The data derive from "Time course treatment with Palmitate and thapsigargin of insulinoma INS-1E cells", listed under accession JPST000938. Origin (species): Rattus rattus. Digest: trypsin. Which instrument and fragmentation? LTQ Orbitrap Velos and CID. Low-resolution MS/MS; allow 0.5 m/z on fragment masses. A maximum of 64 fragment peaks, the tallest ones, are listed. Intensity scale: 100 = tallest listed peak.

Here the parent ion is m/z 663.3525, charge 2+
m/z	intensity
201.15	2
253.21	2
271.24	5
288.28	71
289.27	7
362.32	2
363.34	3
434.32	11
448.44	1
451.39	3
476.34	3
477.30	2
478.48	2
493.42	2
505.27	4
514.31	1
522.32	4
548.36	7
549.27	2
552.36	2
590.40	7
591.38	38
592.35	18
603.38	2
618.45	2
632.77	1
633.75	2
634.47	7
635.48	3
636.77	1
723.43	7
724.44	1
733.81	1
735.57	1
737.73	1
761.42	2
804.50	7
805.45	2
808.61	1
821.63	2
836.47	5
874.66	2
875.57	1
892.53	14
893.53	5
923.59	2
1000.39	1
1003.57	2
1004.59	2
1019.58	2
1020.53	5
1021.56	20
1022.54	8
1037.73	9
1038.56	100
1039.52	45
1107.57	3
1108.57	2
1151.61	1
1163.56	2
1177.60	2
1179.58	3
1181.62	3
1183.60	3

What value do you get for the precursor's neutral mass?
From (m/z − 1.00728) × 2 we get 1324.690 Da.

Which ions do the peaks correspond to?
288.28: y2+, 892.53: y7+, 434.32: b1+, 505.27: b2+, 723.43: b3+, 836.47: b4+, 923.59: b5+, 1038.56: b6+, 1151.61: b7+, 271.24: y2-NH3+, 804.50: y6-NH3+, 1020.53: b6-H2O+, 1021.56: b6-NH3+, 724.44: b3+ iso1, 805.45: y6-NH3+ iso1, 893.53: y7+ iso1, 1022.54: b6-NH3+ iso1, 1039.52: b6+ iso1

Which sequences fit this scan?
* (itraq8)-EAW(diox)ISDIR (prob. 0.90)

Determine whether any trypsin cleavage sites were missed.
No.

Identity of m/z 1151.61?
It is b7+ at m/z 1151.61: the first 7 residues (EAWISDI), charge 1+.

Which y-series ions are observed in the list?
y2 and y7.

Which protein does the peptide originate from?
Coronin-7 (Coro7, O35828, Rattus norvegicus), residues 20 to 27; number of other genes with the same peptide: 1.